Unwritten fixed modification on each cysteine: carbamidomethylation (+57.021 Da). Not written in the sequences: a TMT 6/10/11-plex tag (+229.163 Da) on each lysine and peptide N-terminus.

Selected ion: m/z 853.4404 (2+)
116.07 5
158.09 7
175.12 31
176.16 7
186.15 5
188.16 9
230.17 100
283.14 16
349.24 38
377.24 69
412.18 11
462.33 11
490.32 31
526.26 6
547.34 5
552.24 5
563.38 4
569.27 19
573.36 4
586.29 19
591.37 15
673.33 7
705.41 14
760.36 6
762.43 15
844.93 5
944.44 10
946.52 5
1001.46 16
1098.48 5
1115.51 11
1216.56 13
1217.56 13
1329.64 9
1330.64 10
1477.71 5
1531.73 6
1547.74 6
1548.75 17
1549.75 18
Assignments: y1-NH3 at 158.09 | y1 at 175.12 | intact tag at 230.17 | int(PGQ) at 283.14 | a1 at 349.24 | b1 at 377.24 | int(PGQE) at 412.18 | a2 at 462.33 | b2 at 490.32 | a3 at 563.38 | y5-NH3 at 569.27 | b3-H2O at 573.36 | y5 at 586.29 | b3 at 591.37 | y6 at 673.33 | b4 at 705.41 | y7 at 760.36 | b5 at 762.43 | parent-NH3^2+ at 844.93 | y9 at 944.44 | b7 at 946.52 | y10 at 1001.46 | y11-NH3 at 1098.48 | y11 at 1115.51 | y12 at 1216.56 | y12 M+1 at 1217.56 | y13 at 1329.64 | y13 M+1 at 1330.64
Suggested sequence: FLTNGPSSSPGQER (confidence 99%)
Formula: C70[13C]4H117N20[15N]O25 | Theoretical neutral mass: 1704.8634 Da | Explained intensity: 85% | Cleavages seen: 9 of 13 | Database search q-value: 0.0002 | Source protein: Myosin-14 (MYH14, Q7Z406) | Position in protein: 329-342 | Taxon: Homo sapiens | Residues whose order the peaks leave open: P6-S7, P10-E13

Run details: The sample was prepared from Homo sapiens. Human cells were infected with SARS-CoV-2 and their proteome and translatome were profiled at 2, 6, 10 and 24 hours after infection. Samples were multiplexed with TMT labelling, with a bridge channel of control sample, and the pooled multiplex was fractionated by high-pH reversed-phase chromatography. Proteolysis was carried out with trypsin. Instrument: Q Exactive HF; fragmentation: HCD.